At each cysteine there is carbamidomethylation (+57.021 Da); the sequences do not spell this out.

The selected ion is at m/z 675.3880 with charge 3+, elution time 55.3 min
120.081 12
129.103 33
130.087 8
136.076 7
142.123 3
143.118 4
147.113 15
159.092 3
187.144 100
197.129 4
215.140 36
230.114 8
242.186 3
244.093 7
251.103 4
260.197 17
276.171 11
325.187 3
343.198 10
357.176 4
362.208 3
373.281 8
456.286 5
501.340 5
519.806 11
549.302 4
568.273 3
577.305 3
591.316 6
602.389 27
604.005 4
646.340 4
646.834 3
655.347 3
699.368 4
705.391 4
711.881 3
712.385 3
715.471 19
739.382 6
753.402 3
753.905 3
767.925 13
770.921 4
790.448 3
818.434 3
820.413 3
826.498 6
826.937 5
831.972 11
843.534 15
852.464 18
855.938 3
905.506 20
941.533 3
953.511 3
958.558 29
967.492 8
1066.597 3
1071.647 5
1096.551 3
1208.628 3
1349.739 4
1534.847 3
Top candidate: TLFKGKDYLDQLTQILK (99%)
Theoretical neutral mass: 2023.1354 Da
Matched intensity: 82%
Bond coverage: 14 of 16
Precursor neutral mass: 2023.142 Da
Order not fixed by the main ion series: T1-L2, G5-K6
Fragment ions: 187.144 [y3++]; 215.140 [b2]; 129.103 [y1-H2O]; 958.558 [y8]; 602.389 [y5]; 905.506 [y15++]; 715.471 [y6]; 260.197 [y2]; 147.113 [y1]; 843.534 [y7]; 767.925 [y13++]; 120.081 [immonium F]; 276.171 [internal FK]; 831.972 [y14++]; 343.198 [internal QLT]; 130.087 [y1-NH3]; 230.114 [internal TQ]; 373.281 [y3]; 136.076 [immonium Y]; 244.093 [internal DQ]; 826.498 [y7-NH3]; 591.316 [b10++]; 1071.647 [y9]; 501.340 [y4]; 456.286 [internal LTQI]; 357.176 [internal LDQ]; 197.129 [b2-H2O]; 1349.739 [y11]; 646.340 [b11-H2O++]; 941.533 [y8-NH3]; 953.511 [b8]; 325.187 [internal QLT-H2O]; 655.347 [b11++]; 1534.847 [y13]; 242.186 [y2-H2O]; 790.448 [b7]; 712.385 [b12++ M+1]; 711.881 [b12++]; 753.905 [b13-NH3++]; 646.834 [b11-NH3++]; 1066.597 [b9]; 362.208 [b3]; 753.402 [b13-H2O++]

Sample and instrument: In terms of species, the sample is from Homo sapiens. The digest was prepared with trypsin. Ions fragmented via HCD.